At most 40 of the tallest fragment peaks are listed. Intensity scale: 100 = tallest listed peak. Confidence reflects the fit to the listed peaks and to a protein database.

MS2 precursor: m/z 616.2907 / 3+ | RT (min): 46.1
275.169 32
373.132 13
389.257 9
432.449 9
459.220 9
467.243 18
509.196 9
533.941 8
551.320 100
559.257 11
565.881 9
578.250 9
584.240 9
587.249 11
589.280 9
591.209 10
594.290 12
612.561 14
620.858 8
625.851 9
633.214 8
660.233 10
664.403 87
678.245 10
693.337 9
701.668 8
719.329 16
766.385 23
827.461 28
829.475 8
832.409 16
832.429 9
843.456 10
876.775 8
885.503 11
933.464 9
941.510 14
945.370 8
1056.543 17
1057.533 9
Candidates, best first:
1. GEADAM(ox)SLDGGYIYIAGK: 0.50
2. GEADAM(ox)SLDGGYLYIAGK: 0.50
Leucine and isoleucine cannot be told apart here.
Fragment matches under the best match:
- 275.169: y3
- 551.320: y5
- 664.403: y6
- 827.461: y7
- 941.510: y9
- 1056.543: y10
- 373.132: b4
- 591.209: b6
- 678.245: b7
- 693.337: y13-18(2+)
- 660.233: b7-18
- 945.370: b10-18

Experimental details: Species listed for the study: Homo sapiens and Sus scrofa domesticus. The sample: material: bioengineered gastric mucus (organoid air-liquid interface monolayer); strain: gastric organoid. Proteolytic enzyme: trypsin. Source instrument: Bruker Daltonics timsTOF series.